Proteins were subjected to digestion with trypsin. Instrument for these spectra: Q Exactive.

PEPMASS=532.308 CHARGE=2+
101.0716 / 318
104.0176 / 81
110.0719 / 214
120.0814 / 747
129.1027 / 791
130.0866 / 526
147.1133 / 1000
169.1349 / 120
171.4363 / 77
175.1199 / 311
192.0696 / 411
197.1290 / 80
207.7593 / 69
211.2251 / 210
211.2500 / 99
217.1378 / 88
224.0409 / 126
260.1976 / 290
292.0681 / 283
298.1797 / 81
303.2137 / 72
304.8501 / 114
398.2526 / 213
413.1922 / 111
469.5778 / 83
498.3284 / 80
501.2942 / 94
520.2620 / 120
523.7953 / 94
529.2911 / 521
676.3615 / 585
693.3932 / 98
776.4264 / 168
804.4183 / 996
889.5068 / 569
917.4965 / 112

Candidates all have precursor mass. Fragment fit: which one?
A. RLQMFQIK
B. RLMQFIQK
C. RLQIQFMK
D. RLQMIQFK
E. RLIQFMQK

Option A, RLQMFQIK. Matched b and y fragment ions: 7 for A, 4 for B, 3 for C, 4 for D and 2 for E.

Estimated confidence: 99%
Assigned peaks:
147.1133,y1
260.1976,y2
398.2526,b3
529.2911,b4
676.3615,b5
804.4183,b6
917.4965,b7
129.1027,y1-H2O
130.0866,y1-NH3
501.2942,a4
776.4264,a6
889.5068,a7
523.7953,precursor-NH3++
520.2620,int. LQMF
101.0716,imm. Q
120.0814,imm. F